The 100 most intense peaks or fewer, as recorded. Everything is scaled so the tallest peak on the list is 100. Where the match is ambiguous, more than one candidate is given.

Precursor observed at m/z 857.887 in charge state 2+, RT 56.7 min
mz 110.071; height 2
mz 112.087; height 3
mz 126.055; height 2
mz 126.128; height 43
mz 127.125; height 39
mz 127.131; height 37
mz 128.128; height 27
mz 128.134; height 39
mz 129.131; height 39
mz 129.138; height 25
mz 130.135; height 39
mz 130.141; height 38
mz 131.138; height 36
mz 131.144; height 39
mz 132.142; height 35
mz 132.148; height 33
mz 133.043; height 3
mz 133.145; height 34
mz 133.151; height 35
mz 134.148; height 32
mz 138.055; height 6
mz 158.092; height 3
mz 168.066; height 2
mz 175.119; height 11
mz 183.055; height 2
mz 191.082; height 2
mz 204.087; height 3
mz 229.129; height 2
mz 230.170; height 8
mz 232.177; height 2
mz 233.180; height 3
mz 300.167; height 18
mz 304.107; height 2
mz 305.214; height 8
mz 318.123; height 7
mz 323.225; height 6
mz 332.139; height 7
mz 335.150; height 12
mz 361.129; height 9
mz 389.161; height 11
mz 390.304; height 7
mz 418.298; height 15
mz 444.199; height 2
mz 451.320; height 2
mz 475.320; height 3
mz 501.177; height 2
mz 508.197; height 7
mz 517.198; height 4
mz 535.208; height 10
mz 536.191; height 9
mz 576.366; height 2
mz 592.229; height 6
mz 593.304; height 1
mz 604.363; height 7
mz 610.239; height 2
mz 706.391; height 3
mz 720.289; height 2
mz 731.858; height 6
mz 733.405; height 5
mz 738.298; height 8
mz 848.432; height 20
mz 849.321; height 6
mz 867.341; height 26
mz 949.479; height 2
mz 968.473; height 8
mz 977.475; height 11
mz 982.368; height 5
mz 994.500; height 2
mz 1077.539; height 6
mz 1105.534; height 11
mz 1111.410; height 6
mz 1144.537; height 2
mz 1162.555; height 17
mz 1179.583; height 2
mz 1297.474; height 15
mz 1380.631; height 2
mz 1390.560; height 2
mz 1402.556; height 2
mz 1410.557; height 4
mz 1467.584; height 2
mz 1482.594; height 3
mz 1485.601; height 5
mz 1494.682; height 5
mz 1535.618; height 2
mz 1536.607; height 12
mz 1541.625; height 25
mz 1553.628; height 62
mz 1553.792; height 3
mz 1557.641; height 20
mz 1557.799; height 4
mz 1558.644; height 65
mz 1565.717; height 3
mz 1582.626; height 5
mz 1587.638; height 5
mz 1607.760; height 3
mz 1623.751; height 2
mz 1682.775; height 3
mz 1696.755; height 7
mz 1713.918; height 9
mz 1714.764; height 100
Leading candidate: [TMTpro]-LGEEDEQGW[Dioxidation]C[Carbamidomethyl]R
Confidence: 0.90
Elemental formula: C64[13C]7H108N18[15N]2O27S
Theoretical neutral mass: 1713.7589 Da
Share of listed intensity explained: 70%
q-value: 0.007
Measured neutral mass: 1713.759 Da
Order taken from the database: none
What each peak is: 1714.764 precursor | 126.128 reporter ion | 127.125 reporter ion | 130.135 reporter ion | 131.144 reporter ion | 129.131 reporter ion | 128.134 reporter ion | 130.141 reporter ion | 127.131 reporter ion | 131.138 reporter ion | 132.142 reporter ion | 133.151 reporter ion | 133.145 reporter ion | 132.148 reporter ion | 134.148 reporter ion | 128.128 reporter ion | 867.341 y6 | 129.138 reporter ion | 848.432 b5 | 1162.555 b8 | 418.298 b1 | 1297.474 y10 | 335.150 y2 | 1105.534 b7 | 977.475 b6 | 175.119 y1 | 535.208 y3-H2O | 536.191 y3-NH3 | 738.298 y5 | 305.214 whole tag | 390.304 a1 | 604.363 b3 | 318.123 y2-NH3 | 1111.410 y8 | 592.229 y4-H2O | 1077.539 a7 | 982.368 y7 | 733.405 b4 | 475.320 b2 | 133.043 imm(C(cam)) | 158.092 y1-NH3 | 112.087 imm(R-NH3) | 949.479 a6 | 610.239 y4 | 1144.537 b8-H2O | 576.366 a3 | 1380.631 b9

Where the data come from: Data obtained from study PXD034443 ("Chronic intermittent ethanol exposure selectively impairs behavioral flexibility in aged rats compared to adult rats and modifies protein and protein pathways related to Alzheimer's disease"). Sample: Rattus norvegicus. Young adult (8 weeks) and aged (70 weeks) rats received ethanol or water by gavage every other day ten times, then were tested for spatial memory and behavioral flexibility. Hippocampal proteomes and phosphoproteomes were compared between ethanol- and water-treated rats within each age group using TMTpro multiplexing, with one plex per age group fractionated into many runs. Experimental condition: material: hippocampus; time: young adult (8 weeks old at start); tmt mix: ethanol gavage and water gavage rats; fraction: 9. Digest: trypsin. The mass spectrometer was Q Exactive HF.